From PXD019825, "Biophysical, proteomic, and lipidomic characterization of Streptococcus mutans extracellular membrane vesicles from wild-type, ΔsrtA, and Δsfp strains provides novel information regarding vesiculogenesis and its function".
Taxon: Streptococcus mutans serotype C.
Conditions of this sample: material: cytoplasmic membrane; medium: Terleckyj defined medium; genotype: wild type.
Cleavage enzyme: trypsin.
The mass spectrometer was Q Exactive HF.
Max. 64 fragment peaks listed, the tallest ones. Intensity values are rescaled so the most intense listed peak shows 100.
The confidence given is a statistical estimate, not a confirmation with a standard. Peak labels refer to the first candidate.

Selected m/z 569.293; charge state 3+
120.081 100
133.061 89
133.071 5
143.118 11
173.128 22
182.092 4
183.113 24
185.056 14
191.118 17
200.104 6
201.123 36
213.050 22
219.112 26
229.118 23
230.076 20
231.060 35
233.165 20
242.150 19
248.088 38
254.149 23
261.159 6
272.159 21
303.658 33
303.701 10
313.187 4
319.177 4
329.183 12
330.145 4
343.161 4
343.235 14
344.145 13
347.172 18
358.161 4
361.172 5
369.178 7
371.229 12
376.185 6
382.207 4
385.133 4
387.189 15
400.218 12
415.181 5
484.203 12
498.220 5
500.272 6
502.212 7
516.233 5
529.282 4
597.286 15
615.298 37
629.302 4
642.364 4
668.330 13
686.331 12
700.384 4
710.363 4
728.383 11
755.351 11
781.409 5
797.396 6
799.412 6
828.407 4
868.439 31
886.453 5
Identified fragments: 120.081: immonium F, 133.061: y1, 173.128: a2, 183.113: b2-H2O, 191.118: AF-CO internal, 200.104: QA internal, 201.123: b2, 219.112: AF internal, 229.118: VE internal, 230.076: y2-H2O, 231.060: y2-NH3, 233.165: FL-CO internal, 242.150: LQ internal, 248.088: y2, 254.149: b3-H2O, 261.159: FL internal, 272.159: b3, 313.187: LQA internal, 329.183: SLQ internal, 343.161: y3-H2O, 343.235: a4, 344.145: y3-NH3, 347.172: QAF internal, 358.161: EDL internal, 361.172: y3, 371.229: b4, 376.185: FLD internal, 387.189: SAVE internal, 400.218: ASLQ internal, 415.181: AVED internal, 500.272: b5, 597.286: b6-H2O, 615.298: b6, 700.384: a7, 728.383: b7, 781.409: b8-H2O, 868.439: b9-H2O, 886.453: b9
Top hit: ISAVEDLASLQAFLDN (0.99)
Formula: C75H120N18O27; Theoretical neutral mass: 1704.8570 Da; Bond coverage: 10 of 15; Protein's organism: Streptococcus mutans; Residues whose order the peaks leave open: I1-S2, A8-S9, L10-F13